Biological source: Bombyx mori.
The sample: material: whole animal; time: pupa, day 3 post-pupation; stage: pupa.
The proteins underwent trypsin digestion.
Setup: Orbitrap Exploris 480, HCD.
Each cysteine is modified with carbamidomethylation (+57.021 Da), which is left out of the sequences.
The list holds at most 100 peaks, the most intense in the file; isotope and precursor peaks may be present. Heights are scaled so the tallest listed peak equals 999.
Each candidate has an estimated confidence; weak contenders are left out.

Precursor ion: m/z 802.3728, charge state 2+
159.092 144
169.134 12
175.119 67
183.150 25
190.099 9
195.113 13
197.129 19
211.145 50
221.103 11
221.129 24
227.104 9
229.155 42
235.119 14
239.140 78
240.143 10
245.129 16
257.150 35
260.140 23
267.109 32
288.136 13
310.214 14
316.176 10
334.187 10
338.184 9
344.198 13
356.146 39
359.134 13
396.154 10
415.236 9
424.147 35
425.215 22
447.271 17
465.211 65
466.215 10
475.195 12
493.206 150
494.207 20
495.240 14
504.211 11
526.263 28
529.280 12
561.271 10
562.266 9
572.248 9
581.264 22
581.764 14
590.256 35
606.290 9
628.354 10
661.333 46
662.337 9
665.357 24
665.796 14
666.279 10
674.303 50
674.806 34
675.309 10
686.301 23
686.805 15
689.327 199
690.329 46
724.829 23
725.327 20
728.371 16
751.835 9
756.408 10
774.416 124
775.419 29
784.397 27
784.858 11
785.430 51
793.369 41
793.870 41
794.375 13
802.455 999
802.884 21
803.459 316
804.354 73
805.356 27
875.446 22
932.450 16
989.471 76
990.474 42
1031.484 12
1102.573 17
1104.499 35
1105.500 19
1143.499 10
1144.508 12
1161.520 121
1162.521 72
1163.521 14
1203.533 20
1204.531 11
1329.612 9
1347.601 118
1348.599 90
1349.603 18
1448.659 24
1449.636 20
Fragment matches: nothing assigned
Ranked matches: unidentified